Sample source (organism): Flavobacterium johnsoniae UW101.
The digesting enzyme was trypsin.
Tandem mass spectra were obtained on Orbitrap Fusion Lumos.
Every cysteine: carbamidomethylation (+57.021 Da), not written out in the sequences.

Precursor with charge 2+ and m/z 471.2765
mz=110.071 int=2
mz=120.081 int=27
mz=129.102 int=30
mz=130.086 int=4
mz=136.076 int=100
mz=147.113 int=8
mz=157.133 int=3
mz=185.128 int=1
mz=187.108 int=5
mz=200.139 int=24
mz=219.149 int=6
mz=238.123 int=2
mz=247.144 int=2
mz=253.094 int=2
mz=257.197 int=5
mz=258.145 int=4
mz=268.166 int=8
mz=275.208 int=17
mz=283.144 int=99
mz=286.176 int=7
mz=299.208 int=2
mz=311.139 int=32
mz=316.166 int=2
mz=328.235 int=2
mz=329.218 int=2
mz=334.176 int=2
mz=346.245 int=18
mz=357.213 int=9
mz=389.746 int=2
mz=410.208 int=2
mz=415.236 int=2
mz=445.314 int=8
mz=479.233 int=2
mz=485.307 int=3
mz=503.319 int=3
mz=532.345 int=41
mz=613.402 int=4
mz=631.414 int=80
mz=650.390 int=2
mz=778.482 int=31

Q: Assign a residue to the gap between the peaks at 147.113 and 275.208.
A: The residue mass of lysine (K) is 128.095, which matches the gap of 128.095.

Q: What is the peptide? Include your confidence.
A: YFVSVAKK
Confidence: 0.99

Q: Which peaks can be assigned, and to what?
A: 120.081 immonium F; 129.102 y_1-H2O; 130.086 y_1-NH3; 136.076 immonium Y; 147.113 y_1; 187.108 internal VS; 200.139 internal AK; 219.149 internal FV-CO; 247.144 internal FV; 257.197 y_2-H2O; 258.145 internal SVA; 268.166 internal VSV-H2O; 275.208 y_2; 283.144 a_2; 286.176 internal VSV; 299.208 internal VAK; 311.139 b_2; 316.166 internal FVS-H2O; 328.235 y_3-H2O; 329.218 y_3-NH3; 334.176 internal FVS; 346.245 y_3; 357.213 internal VSVA; 389.746 y_7²⁺; 410.208 b_3; 445.314 y_4; 479.233 b_4-H2O; 532.345 y_5; 613.402 y_6-H2O; 631.414 y_6; 778.482 y_7